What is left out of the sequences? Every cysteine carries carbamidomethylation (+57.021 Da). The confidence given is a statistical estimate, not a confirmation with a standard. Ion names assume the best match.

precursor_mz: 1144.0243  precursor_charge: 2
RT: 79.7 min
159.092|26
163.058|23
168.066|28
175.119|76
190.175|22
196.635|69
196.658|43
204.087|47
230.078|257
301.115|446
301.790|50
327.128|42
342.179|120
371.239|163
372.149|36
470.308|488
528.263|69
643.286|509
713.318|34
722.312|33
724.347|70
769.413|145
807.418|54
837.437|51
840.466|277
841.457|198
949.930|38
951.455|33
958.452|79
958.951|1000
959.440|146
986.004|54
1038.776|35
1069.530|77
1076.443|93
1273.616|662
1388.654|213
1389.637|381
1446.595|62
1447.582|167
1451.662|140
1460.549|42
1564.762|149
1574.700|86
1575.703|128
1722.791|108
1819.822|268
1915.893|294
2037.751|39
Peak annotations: 175.119 = y1+ | 371.239 = y3+ | 470.308 = y4+ | 769.413 = y7+ | 840.466 = y8+ | 1069.530 = y11+ | 1273.616 = y13+ | 1388.654 = y14+ | 1574.700 = y15+ | 1915.893 = y18+ | 958.452 = y18++ | 230.078 = b2+ | 301.115 = b3+ | 372.149 = b4+ | 713.318 = b7+ | 1447.582 = b14+ | 949.930 = y18-NH3++ | 342.179 = internal PPF | 528.263 = internal PPFW | 643.286 = internal PPFWN[Deamidated] | 159.092 = immonium W | 1575.703 = y15+ isotope
Best hit: NDAAPPFWN[Deamidated]GFGGDAPSDVPVR, 99%
Mods: deamidation on N9
Calculated monoisotopic mass: 2286.0342 Da
Mass error: -0.0 ppm
Matched intensity: 57%
Cleavages seen: 12 of 21
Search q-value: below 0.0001
Measured neutral mass: 2286.034 Da

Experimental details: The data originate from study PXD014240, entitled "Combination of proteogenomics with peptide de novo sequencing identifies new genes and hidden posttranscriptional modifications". The sample was prepared from Sordaria macrospora. Sample details: strain: R19027 (wild type); genotype: wild type; genome: PRJNA391581; material: mycelium; time: 7 days; medium: BMM liquid medium; method: trypsin digestion, pH 8. The proteins were cleaved with trypsin.